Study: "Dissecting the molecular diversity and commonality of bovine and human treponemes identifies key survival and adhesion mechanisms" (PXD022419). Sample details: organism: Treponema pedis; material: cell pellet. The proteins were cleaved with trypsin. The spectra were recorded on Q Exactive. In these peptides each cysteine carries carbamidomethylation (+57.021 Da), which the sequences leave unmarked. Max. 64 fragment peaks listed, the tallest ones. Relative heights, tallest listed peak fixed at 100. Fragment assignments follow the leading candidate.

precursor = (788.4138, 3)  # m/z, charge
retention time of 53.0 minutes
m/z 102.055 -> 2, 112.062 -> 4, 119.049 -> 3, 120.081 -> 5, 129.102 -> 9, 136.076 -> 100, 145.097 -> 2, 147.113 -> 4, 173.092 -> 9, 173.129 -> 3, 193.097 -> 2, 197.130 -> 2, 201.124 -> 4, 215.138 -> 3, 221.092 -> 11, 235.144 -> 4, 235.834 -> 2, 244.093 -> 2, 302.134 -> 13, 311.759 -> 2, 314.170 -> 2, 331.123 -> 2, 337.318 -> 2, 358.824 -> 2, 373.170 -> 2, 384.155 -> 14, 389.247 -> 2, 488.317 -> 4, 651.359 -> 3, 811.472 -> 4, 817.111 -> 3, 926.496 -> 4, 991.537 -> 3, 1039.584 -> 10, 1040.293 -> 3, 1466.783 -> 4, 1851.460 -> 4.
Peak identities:
mz,ion
102.06,imm. E
129.10,y(1)-H2O
136.08,imm. Y
145.10,internal TA-CO
147.11,y(1)
173.09,internal TA
173.13,internal VT-CO
193.10,a(2)
201.12,internal VT
221.09,b(2)
244.09,internal NE
302.13,internal TAE
314.17,internal AEI
384.16,b(3)
389.25,y(3)
488.32,y(4)
811.47,y(7)
926.50,y(8)
1039.58,y(9)
1466.78,y(13)
Best match: YGYVTAEIANEIIDSHVVNKK
Confidence: fairly high, 90%
PTMs: none
Error: +1.1 ppm
Share of listed intensity explained: 81%
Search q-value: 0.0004
From protein: Ferredoxin-like protein (TPE_0917, S5ZZ15)
Location: 94-114
Neutral mass: 2362.220 Da
Order not fixed by the main ion series: Y1-G2, V4-I8, A9-I12, S15-V17, N19-K20